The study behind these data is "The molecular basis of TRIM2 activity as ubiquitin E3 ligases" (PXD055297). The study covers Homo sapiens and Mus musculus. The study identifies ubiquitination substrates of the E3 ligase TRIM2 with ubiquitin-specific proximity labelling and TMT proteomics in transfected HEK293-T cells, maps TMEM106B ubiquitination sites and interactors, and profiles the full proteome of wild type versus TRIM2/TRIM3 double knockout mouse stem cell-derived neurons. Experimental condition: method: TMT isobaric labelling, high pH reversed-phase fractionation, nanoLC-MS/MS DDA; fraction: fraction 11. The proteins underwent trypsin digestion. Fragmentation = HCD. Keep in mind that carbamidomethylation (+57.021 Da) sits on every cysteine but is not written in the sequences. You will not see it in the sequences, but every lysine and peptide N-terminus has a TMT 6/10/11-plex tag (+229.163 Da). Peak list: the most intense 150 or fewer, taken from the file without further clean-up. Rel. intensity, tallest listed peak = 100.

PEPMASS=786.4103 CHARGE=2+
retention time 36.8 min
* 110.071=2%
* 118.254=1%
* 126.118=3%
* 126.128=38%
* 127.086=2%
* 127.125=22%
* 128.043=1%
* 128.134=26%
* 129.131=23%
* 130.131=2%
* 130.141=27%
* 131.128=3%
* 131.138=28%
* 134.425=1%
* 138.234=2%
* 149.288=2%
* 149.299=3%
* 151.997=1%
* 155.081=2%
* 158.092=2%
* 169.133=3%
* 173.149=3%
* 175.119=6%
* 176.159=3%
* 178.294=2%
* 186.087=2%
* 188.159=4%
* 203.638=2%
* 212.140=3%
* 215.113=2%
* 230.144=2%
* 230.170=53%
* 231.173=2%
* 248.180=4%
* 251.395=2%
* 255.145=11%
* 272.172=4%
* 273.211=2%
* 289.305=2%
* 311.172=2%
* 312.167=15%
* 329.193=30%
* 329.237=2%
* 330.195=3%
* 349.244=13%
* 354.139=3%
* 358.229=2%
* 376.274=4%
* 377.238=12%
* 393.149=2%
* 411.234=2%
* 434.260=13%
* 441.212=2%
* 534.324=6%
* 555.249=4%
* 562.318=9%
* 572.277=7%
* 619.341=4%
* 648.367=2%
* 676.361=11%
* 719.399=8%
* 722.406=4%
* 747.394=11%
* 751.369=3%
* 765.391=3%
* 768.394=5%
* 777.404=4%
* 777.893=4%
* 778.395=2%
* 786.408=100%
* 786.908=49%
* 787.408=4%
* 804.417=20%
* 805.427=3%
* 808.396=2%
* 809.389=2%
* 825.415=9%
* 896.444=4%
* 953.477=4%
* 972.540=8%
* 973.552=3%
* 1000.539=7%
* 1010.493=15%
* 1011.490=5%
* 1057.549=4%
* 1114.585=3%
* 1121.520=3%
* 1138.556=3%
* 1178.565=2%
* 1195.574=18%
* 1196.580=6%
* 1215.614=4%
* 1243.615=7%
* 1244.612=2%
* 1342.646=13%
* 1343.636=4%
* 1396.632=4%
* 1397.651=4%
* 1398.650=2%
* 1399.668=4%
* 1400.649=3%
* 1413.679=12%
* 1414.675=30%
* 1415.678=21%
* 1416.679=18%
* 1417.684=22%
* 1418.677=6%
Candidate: FGQGGAGPVGGQ(+0.98)GPR
Probability correct: 99%
Monoisotopic mass: 1570.8055 Da
Precursor mass error: +0.4 ppm
Share of listed intensity explained: 76%
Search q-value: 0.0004
Observed mass: 1570.806 Da
Order not fixed by the main ion series: P8-V9
Peak annotations: reporter 126.12, reporter 126.13, int. GP-CO 127.09, reporter 127.13, reporter 128.13, reporter 129.13, reporter 130.13, reporter 130.14, reporter 131.14, int. GP 155.08, y1-NH3 158.09, y1 175.12, int. GQ 186.09, whole tag 230.17, whole tag iso1 231.17, y2-NH3 255.15, y2 272.17, int. GPVG 311.17, y3-NH3 312.17, y3 329.19, y3 iso1 330.20, a1 349.24, b1 377.24, b2 434.26, y4-NH3 441.21, a3 534.32, y6-NH3 555.25, b3 562.32, y6 572.28, b4 619.34, a5 648.37, b5 676.36, a6 719.40, b6 747.39, y8-NH3 751.37, y8 768.39, precursor-H2O^2 777.40, precursor-NH3^2 777.89, precursor-NH3^2 iso1 778.40, precursor^2 786.41, precursor^2 iso1 786.91, precursor^2 iso2 787.41, b7 804.42, b7 iso1 805.43, y9-NH3 808.40, y9 825.42, y10 896.44, y11 953.48, a9 972.54, a9 iso1 973.55, b9 1000.54, y12 1010.49, y12 iso1 1011.49, b10 1057.55, b11 1114.59, y13-NH3 1121.52, y13 1138.56, y14-NH3 1178.57, y14 1195.57, y14 iso1 1196.58, b12 1243.62, b12 iso1 1244.61